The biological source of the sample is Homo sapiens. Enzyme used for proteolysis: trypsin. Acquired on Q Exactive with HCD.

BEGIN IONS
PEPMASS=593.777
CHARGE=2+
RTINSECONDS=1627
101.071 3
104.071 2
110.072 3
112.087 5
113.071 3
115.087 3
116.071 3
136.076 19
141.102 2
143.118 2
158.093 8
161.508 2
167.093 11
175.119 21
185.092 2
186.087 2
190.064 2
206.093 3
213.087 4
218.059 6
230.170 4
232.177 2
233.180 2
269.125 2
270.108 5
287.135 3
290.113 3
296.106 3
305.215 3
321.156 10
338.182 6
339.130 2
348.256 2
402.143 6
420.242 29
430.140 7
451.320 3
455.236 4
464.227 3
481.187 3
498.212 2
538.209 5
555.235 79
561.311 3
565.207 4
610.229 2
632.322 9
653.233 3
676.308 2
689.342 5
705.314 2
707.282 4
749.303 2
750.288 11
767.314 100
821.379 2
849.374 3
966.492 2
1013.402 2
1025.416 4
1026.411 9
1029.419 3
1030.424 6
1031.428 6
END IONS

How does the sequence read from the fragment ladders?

Converting the precursor at m/z 593.777 (2+) to neutral mass gives 1185.539 Da.

y ions, from the C-terminus, starting at water plus a proton (19.018):
y1 175.119: +156.101 = R
y2 338.182: +163.063 = Y
y3 498.212: +160.030 = C(+57.02)
y4 555.235: +57.023 = G
y6 767.314: +212.079 = maybe D + P; order not shown
From the final y ion to the whole peptide (MH+): 419.23 = D with the terminal +304.21

Starting from a proton (1.007), the b series reads from the N-terminus:
b1 420.242: +419.235 = D with the terminal +304.21
b3 632.322: +212.080 = maybe D + P; order not shown
b4 689.342: +57.020 = G
b5 849.374: +160.032 = C(+57.02)
Delta mass, final b ion to full peptide (MH+ minus water): 319.16 = maybe R + Y; order not shown

Combined: [TMTpro]-D<212.080>GC[Carbamidomethyl]YR. These steps give only the mass of each gap.

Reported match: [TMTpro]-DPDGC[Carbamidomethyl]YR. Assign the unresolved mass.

PD weighs 212.080, for the gap of 212.080.
The whole peptide comes to 1185.541 Da, against 1185.539 measured.

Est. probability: 0.99
Explained peaks: y1 +R (175.119); y2 +Y (338.182); y3 +C[Carbamidomethyl] (498.212); y4 +G (555.235); y6 +PD (767.314); b1 +[TMTpro]-D (420.242); b3 +PD (632.322); b4 +G (689.342); b5 +C[Carbamidomethyl] (849.374); y1-NH3 (158.093); y2-NH3 (321.156); y3-NH3 (481.187); y4-NH3 (538.209); y5-NH3 (653.233); y6-H2O (749.303); y6-NH3 (750.288); a5 (821.379); internal-PD-CO (185.092); internal-GC[Carbamidomethyl]-CO (190.064); internal-PD (213.087); internal-GC[Carbamidomethyl] (218.059); internal-PDG (270.108); internal-PDGC[Carbamidomethyl] (430.140); imm R-NH3 (112.087); imm Y (136.076); whole tag (305.215)